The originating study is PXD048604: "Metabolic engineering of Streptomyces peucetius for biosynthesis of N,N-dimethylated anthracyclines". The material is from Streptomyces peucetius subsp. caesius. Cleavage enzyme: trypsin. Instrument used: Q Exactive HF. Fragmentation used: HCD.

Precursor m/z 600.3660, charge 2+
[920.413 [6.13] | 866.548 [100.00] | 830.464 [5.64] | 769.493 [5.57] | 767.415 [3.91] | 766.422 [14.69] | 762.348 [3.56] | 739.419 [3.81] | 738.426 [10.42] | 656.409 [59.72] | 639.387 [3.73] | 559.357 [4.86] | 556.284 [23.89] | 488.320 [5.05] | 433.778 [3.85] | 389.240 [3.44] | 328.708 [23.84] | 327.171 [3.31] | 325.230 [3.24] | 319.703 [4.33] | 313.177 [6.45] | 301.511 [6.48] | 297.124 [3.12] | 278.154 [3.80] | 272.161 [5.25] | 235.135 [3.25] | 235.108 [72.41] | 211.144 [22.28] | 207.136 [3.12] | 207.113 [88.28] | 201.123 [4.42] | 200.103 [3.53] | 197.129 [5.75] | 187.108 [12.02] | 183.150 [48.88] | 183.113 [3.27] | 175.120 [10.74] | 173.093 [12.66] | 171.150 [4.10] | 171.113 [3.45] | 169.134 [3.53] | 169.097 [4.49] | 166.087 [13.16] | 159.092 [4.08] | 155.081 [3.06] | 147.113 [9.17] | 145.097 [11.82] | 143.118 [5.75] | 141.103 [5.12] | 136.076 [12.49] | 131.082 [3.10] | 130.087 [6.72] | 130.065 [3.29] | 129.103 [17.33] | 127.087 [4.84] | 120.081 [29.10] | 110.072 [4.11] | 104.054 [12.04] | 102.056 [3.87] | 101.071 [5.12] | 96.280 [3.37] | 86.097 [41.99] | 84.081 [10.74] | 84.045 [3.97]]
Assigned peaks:
* 175.120 = y1 +R
* 488.320 = y4 +TVL
* 559.357 = y5 +A
* 656.409 = y6 +P
* 328.708 = y6^2
* 769.493 = y7 +L
* 866.548 = y8 +P
* 433.778 = y8^2
* 235.108 = b2 +SF
* 639.387 = y6-NH3
* 319.703 = y6-H2O^2
* 207.113 = a2
* 141.103 = int. PA-CO
* 145.097 = int. AT-CO
* 155.081 = int. AT-H2O
* 169.097 = int. PA
* 169.134 = int. VP-CO
* 173.093 = int. AT
* 183.113 = int. TV-H2O
* 183.150 = int. PL-CO
* 197.129 = int. VP
* 201.123 = int. TV
* 211.144 = int. PL
* 272.161 = int. ATV
* 86.097 = imm(L/I)
* 120.081 = imm(F)
Sequence: SFVPLPATVLR
Probability correct: 90%
Mods: none | Elemental formula: C57H94N14O14 | Calculated mass: 1198.7074 Da | Precursor mass error: +8.4 ppm | Intensity explained: 70% | Cleavages seen: 7 of 10 | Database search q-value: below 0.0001 | Neutral mass: 1198.717 Da | Order not shown by the fragments: S1-F2, T8-L10